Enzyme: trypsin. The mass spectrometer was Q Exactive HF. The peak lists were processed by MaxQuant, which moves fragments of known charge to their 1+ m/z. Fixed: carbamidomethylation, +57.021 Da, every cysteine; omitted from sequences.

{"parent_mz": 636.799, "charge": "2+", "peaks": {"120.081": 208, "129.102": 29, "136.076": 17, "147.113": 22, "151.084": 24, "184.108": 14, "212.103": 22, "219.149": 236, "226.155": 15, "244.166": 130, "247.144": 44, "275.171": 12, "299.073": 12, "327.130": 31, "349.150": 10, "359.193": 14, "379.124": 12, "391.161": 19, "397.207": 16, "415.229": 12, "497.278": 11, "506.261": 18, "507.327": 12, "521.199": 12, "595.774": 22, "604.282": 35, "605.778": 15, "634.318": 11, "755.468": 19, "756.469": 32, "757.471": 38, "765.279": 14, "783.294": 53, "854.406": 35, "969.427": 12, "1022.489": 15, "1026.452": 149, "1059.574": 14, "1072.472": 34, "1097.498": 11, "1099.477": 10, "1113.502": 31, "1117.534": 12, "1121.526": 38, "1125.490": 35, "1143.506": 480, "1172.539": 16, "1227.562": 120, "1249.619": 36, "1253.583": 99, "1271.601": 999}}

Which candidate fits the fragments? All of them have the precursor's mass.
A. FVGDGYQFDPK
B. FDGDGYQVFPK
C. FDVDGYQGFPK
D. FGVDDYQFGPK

Candidate A, FVGDGYQFDPK. Totals of matched b and y ions: 9 for A, 3 for B, 2 for C and 4 for D.

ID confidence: firm
Fragment annotation:
ion	m/z
imm F	120.081
y1-H2O	129.102
imm Y	136.076
y1	147.113
a2	219.149
y2-H2O	226.155
y2	244.166
b2	247.144
int. GYQ	349.150
y3	359.193
int. QFD	391.161
y4	506.261
y5	634.318
y7	854.406
y8	969.427
y9	1026.452